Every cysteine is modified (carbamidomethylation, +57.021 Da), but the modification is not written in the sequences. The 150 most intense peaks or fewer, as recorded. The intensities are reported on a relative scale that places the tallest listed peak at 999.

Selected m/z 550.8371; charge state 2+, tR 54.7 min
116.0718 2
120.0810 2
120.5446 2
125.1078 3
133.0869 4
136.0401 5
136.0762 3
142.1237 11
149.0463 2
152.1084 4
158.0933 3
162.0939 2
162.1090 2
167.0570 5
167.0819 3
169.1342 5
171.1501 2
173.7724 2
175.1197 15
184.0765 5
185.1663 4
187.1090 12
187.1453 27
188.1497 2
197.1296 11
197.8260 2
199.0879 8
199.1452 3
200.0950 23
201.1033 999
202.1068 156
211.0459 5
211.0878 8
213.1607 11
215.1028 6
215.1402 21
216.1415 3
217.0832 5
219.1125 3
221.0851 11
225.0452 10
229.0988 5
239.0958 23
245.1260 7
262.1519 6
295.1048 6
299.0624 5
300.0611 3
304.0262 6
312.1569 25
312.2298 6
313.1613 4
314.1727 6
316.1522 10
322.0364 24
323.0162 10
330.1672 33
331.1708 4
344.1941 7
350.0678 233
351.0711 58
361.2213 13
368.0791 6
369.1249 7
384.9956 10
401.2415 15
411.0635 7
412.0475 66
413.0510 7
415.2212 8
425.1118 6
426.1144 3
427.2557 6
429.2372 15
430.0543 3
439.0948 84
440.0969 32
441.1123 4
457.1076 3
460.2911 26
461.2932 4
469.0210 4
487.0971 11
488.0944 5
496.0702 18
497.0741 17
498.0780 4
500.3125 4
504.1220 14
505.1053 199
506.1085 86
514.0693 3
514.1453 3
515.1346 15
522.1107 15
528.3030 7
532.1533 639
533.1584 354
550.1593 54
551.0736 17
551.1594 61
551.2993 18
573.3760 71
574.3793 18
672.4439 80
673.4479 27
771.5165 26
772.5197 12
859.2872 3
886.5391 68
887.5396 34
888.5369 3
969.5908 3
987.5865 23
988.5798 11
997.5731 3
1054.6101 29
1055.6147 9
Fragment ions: 175.1197 (y1); 262.1519 (y2); 361.2213 (y3); 460.2911 (y4); 573.3760 (y5); 672.4439 (y6); 771.5165 (y7); 886.5391 (y8); 987.5865 (y9); 215.1402 (b2); 330.1672 (b3); 429.2372 (b4); 528.3030 (b5); 158.0933 (y1-NH3); 245.1260 (y2-NH3); 344.1941 (y3-NH3); 197.1296 (b2-H2O); 312.1569 (b3-H2O); 187.1453 (a2); 401.2415 (a4); 500.3125 (a5); 188.1497 (a2 M+1); 216.1415 (b2 M+1); 313.1613 (b3-H2O M+1); 331.1708 (b3 M+1); 461.2932 (y4 M+1); 574.3793 (y5 M+1); 673.4479 (y6 M+1); 772.5197 (y7 M+1); 887.5396 (y8 M+1); 888.5369 (y8 M+2)
Proposed sequence: LTDVVIVVSR
Estimated confidence: 0.99
Alternatives: none found
PTMs: none
Chemical formula: C49H89N13O15
Theoretical neutral mass: 1099.6601 Da
Precursor mass error: -0.4 ppm
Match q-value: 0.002
Source protein: B-cell lymphoma 6 protein (BCL6, P41182)
Position in protein: 31-40
Observed mass: 1099.660 Da

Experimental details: Material from Homo sapiens was analysed. Recorded for this sample: material: BCL6 immunocomplex gel band; extract: BCL6 immunoprecipitation, in-gel trypsin digest; treatment: bait: BCL6. Digestion protease: trypsin. The instrument in this experiment was Orbitrap Fusion Lumos; ions were fragmented by HCD.